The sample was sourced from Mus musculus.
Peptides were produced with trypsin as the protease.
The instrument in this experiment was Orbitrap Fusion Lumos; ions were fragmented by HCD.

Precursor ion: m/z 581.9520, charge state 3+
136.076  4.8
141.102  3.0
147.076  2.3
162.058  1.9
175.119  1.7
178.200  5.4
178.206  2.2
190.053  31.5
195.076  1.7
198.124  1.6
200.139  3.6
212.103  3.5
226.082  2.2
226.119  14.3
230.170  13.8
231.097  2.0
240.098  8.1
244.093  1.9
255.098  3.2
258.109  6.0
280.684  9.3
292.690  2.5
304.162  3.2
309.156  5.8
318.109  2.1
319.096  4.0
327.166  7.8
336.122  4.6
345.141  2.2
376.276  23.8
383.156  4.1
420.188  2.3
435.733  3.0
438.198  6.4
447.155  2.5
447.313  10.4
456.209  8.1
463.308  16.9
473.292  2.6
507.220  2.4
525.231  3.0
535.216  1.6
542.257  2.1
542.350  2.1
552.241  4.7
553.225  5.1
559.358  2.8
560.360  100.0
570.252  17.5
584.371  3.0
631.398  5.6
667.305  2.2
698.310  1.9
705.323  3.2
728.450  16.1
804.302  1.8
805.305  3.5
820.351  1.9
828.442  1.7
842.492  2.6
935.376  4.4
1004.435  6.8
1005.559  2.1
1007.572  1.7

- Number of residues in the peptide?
  Length: 13 residues.

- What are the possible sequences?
  (+42.01)-M(+15.99)EQPQTENPAPSK(+229.16)
Reliability: 99%

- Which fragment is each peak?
    162.058 a1
  190.053 b1
  198.124 int QP-CO
  212.103 int NP
  226.082 int EN-H2O
  226.119 int QP
  230.170 cleaved tag
  231.097 int TE
  240.098 int EQ-H2O
  244.093 int EN
  255.098 b2-CH4SO
  258.109 int EQ
  280.684 y3 2+
  309.156 int PQT-H2O
  319.096 b2
  327.166 int PQT
  345.141 int TEN
  376.276 y1
  383.156 b3-CH4SO
  447.155 b3
  456.209 int PQTE
  463.308 y2
  542.350 y3-H2O
  560.360 y3
  570.252 int PQTEN
  631.398 y4
  667.305 int PQTENP
  728.450 y5
  842.492 y6

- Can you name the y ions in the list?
  y1, y2, y3, y4, y5 and y6.

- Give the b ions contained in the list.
  b1, b2 and b3.

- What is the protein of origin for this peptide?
  Ubiquitin carboxyl-terminal hydrolase MINDY-1 (Mindy1, Q76LS9), residues 1 to 13.